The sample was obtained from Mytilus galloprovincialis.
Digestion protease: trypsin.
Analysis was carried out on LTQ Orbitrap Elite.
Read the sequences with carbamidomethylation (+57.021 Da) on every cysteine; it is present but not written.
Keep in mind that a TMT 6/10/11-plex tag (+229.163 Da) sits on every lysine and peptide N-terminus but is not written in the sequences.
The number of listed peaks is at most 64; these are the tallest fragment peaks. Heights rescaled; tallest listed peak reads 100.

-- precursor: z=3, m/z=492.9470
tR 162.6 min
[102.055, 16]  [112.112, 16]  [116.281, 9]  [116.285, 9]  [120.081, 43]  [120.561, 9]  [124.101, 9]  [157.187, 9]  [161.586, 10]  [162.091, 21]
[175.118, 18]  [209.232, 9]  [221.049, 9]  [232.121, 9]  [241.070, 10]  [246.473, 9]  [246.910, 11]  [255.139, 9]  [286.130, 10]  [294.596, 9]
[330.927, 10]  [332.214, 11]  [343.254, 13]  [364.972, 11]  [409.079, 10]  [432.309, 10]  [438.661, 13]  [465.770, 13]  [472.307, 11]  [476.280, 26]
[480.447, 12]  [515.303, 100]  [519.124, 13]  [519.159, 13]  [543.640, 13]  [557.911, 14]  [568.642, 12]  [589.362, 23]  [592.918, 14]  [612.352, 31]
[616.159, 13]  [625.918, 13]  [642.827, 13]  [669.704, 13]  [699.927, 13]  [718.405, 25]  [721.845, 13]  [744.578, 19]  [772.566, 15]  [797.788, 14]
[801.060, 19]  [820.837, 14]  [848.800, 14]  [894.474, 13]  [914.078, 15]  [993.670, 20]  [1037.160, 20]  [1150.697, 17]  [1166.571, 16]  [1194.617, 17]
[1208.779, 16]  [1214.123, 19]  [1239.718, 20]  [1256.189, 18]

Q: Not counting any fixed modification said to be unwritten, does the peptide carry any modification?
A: No modifications to list.

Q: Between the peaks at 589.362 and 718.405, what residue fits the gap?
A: The residue mass of glutamate (E) is 129.043, which matches the gap of 129.043.

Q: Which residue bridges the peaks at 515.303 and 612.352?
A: The gap is 97.049, which matches proline (P), residue mass 97.053.

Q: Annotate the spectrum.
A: 175.118 is y1 +R, 476.280 is y4 +STL, 589.362 is y5 +I, 718.405 is y6 +E, 343.254 is b1 +I, 515.303 is b3 +GD, 612.352 is b4 +P, 102.055 is Imm-E, 120.081 is Imm-F

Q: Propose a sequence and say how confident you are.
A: IGDPFEISTLR
Reliability: 99%

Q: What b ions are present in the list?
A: b1, b3 and b4.

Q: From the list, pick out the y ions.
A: y1, y4, y5 and y6.

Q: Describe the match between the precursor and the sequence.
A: m/z (calc) = 492.9468; error = +0.3 ppm.

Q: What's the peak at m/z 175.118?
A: The signal at m/z 175.118 corresponds to y1, namely the last residue (R), charge 1+.